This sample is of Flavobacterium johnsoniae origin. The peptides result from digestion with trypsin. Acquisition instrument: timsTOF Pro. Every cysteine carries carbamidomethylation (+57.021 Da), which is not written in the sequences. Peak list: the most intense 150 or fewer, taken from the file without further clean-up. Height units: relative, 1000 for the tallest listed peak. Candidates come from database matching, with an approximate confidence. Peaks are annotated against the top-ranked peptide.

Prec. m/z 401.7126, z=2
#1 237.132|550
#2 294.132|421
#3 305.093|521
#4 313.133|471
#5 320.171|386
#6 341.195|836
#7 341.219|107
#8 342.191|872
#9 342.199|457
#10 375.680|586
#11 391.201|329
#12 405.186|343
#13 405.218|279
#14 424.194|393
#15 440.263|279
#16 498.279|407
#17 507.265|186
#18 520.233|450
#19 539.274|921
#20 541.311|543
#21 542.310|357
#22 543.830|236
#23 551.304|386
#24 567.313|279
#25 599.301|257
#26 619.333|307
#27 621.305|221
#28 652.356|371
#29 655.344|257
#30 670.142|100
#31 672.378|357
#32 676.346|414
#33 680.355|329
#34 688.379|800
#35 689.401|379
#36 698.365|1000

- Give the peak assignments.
  341.20 is y3 +HGK; 440.26 is y4 +V; 541.31 is y5 +T; 688.38 is y6 +F; 599.30 is b5; 542.31 is y5 13C

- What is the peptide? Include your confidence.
  NFTVHGK
ID confidence: 0.99

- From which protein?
  Outer membrane protein beta-barrel domain-containing protein (SAMN05444388_101634, A0A1M5GZS7), residues 236 to 242; it is shared, with other genes numbering 1.

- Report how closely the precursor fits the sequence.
  The calculated m/z comes out at 401.7139, for an error of -3.3 ppm.

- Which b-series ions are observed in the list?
  b5.